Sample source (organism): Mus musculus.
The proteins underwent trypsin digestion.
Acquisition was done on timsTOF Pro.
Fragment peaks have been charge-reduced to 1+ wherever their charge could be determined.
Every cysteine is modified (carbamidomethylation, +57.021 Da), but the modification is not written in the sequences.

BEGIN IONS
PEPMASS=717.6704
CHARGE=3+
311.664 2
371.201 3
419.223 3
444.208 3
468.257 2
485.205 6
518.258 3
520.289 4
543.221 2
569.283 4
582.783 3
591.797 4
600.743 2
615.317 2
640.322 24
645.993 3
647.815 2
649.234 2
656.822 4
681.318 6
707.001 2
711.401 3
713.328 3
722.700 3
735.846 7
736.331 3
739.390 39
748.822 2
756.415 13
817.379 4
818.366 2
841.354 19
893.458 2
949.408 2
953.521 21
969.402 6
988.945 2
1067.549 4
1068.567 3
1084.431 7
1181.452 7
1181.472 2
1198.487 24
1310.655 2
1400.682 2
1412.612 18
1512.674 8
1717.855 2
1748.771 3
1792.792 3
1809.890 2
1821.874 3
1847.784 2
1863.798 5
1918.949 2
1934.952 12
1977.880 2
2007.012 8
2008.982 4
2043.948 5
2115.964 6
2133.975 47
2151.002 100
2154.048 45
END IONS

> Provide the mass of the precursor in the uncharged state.
With 1.00728 as the proton mass, (m/z − 1.00728) × 3 = 2149.989 Da.

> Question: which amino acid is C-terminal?
The residue is arginine (R).

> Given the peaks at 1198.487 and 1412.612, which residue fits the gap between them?
Here the gap is 214.125, a match for lysine (K) with hydroxyisobutyrylation with its residue mass of 214.132.

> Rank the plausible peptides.
HVFGQAVK[hydroxyisobutyryl]NDQCYDDIR 0.90

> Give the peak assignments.
311.664 is b6-18^2+; 444.208 is internal K[hydroxyisobutyryl]ND; 468.257 is b8-18^2+; 485.205 is y7^2+; 518.258 is y4; 569.283 is b5; 582.783 is b10-18^2+; 591.797 is b10^2+; 640.322 is b6; 681.318 is y5; 735.846 is b12^2+; 739.390 is b7; 817.379 is b13^2+; 841.354 is y6; 949.408 is y15-17^2+; 953.521 is b8; 969.402 is y7; 988.945 is b16^2+; 1067.549 is b9; 1084.431 is y8; 1181.452 is y9-17; 1198.487 is y9; 1310.655 is b11; 1412.612 is y10; 1748.771 is b14; 1863.798 is b15; 2151.002 is precursor

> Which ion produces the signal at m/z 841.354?
The peak at m/z 841.354 belongs to y6, i.e. the last 6 residues (CYDDIR), charge 1+.